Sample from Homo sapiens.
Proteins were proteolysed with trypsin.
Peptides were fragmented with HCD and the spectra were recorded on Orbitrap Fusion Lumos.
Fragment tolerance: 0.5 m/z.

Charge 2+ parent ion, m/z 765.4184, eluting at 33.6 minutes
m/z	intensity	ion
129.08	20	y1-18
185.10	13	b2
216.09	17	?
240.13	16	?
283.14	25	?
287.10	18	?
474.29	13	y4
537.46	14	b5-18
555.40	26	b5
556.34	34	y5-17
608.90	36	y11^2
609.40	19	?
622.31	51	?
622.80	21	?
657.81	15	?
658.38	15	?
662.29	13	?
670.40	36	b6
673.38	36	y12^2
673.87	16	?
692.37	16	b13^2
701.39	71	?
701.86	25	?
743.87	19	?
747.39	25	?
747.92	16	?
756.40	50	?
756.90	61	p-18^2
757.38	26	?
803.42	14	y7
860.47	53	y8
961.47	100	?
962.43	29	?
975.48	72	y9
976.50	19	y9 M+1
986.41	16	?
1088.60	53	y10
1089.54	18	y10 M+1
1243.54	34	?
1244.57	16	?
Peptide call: ALEKLDGTEVNGRK [0.99]
Mods: none; Calculated mass: 1528.8209 Da; Precursor error: +0.9 ppm; Intensity explained: 45%; Bonds covered: 8 of 13; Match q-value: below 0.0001; Neutral mass: 1528.822 Da; Order not shown by the fragments: A1-L2, T8-V10, N11-R13